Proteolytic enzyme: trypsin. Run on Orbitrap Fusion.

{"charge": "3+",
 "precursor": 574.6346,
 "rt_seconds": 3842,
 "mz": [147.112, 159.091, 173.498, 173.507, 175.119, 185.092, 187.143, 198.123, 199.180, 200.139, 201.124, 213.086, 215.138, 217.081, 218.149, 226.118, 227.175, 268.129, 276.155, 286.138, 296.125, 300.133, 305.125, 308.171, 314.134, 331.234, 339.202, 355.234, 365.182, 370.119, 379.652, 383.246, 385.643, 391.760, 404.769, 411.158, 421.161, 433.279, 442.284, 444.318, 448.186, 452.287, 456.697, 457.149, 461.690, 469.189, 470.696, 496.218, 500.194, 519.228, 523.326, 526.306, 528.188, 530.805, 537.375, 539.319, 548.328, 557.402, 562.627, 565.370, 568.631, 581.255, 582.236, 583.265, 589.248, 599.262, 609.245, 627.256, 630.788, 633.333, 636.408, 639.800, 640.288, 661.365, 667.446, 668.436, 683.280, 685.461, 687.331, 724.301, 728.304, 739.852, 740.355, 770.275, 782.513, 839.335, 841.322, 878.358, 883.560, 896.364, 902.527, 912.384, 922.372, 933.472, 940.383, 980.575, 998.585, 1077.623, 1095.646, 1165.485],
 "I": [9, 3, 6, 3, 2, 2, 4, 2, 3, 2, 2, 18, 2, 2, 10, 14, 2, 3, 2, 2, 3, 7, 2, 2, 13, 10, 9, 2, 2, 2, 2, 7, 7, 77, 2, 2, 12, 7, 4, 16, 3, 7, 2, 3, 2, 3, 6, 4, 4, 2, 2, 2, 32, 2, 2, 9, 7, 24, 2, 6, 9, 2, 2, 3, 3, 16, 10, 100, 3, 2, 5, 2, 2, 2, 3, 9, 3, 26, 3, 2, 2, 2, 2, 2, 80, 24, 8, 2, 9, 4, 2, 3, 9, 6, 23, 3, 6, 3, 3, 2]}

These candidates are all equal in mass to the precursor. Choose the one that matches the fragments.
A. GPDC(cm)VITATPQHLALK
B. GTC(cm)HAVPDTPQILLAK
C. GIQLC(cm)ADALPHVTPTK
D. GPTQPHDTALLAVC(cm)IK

B: GTC(cm)HAVPDTPQILLAK. In terms of matched b and y ions, the counts are 4 for A, 24 for B, 1 for C and 1 for D.

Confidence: 0.99
Annotated peaks: y1 147.112, PD-CO internal 185.092, PQ-CO internal 198.123, IL-CO internal 199.180, y2-H2O 200.139, y2-NH3 201.124, PD internal 213.086, DT internal 217.081, y2 218.149, PQ internal 226.118, IL internal 227.175, b6-H2O++ 305.125, HAV internal 308.171, b6++ 314.134, y3 331.234, PQI internal 339.202, QIL internal 355.234, C(cm)HA internal 370.119, y7-NH3++ 383.246, y7++ 391.760, y8-H2O++ 433.279, y8++ 442.284, y4 444.318, PQIL internal 452.287, b4 457.149, b9-H2O++ 461.690, C(cm)HAV internal 469.189, b9++ 470.696, a5 500.194, b10++ 519.228, b5 528.188, y10-H2O++ 539.319, y10++ 548.328, y5 557.402, PQILL internal 565.370, prec-H2O+++ 568.631, a6 599.262, b6-H2O 609.245, b6 627.256, b12-H2O++ 630.788, PQILLA internal 636.408, b12++ 639.800, y6-NH3 668.436, y6 685.461, b13-H2O++ 687.331, b7 724.301, y7 782.513, b8 839.335, y8 883.560, a9 912.384, b9-H2O 922.372, b9 940.383, y9-H2O 980.575, y9 998.585, y10-H2O 1077.623, y10 1095.646, b11 1165.485